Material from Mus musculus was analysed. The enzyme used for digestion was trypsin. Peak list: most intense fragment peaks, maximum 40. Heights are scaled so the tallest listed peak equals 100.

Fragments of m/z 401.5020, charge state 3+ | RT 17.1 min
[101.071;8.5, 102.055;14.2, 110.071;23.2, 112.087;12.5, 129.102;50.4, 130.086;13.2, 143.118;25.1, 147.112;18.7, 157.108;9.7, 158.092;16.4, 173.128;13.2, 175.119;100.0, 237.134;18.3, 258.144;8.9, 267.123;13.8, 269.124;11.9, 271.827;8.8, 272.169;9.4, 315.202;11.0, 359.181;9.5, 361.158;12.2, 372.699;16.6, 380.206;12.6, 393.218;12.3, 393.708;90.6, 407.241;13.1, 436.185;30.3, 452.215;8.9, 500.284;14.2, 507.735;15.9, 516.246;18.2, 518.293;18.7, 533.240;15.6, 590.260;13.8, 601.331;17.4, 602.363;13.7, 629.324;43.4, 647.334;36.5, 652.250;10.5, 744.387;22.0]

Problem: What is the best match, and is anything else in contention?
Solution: VHC(+57.02)TDGPC(+57.02)EK [99%]

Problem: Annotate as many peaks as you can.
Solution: y1-H2O 129.102; y3 436.185; H immonium 110.071; y1 147.112; b2 237.134; y4 533.240; E immonium 102.055; y4^2+ 267.123; y5 590.260; y1-NH3 130.086; b6-H2O 652.250; y2-H2O 258.144

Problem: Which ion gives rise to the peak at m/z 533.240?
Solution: The ion y4 accounts for m/z 533.240: the last 4 residues (PCEK), charge 1+.